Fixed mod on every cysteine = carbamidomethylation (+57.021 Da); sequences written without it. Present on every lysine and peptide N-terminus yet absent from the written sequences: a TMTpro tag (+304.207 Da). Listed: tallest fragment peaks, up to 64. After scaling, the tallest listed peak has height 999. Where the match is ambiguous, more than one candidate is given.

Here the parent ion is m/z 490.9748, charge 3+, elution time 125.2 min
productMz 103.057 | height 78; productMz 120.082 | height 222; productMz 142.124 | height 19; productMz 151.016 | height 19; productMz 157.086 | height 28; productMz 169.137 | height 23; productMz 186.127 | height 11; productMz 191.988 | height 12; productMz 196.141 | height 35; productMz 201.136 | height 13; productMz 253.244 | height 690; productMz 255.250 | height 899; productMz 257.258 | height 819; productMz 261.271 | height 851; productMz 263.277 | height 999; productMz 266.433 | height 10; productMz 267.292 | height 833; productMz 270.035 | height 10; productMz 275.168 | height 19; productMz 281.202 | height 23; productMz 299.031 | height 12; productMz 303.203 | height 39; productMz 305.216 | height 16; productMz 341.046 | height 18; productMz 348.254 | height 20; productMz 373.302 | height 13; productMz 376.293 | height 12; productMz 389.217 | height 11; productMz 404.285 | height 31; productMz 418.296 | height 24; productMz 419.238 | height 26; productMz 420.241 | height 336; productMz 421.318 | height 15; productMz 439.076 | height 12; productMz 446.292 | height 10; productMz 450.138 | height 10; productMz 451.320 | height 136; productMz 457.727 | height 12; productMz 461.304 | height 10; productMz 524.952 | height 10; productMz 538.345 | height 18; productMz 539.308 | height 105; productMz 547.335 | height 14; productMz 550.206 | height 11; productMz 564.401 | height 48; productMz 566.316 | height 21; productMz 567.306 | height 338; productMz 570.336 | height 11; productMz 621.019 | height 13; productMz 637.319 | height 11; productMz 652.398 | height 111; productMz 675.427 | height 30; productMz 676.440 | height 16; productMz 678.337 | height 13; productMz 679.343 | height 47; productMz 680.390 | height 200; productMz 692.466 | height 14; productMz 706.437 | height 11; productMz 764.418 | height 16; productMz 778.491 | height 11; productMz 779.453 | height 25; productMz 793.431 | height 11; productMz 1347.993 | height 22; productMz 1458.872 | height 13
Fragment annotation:
451.320: y1
564.401: y2
692.466: y3
420.241: b1
567.306: b2
680.390: b3
779.453: b4
675.427: y3-NH3
539.308: a2
652.398: a3
120.082: imm(F)
Ranking:
1. DFLVQIK 0.98
Molecular formula: C57[13C]14H117N11[15N]4O17
Error: -5.2 ppm
Residues whose order the peaks leave open: none

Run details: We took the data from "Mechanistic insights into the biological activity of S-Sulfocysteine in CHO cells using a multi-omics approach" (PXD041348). The sample comes from Cricetulus griseus. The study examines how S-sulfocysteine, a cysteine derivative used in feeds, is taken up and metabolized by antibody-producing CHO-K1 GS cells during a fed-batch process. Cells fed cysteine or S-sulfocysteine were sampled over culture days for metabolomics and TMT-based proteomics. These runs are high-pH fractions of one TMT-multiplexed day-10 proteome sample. Recorded for this sample: run type: fraction series; strain: CHO-K1 GS; material: cells; extract: tryptic peptides, high pH reversed-phase fraction; fraction: fraction 3. Protein digestion was performed with trypsin. The spectra were recorded on timsTOF Pro.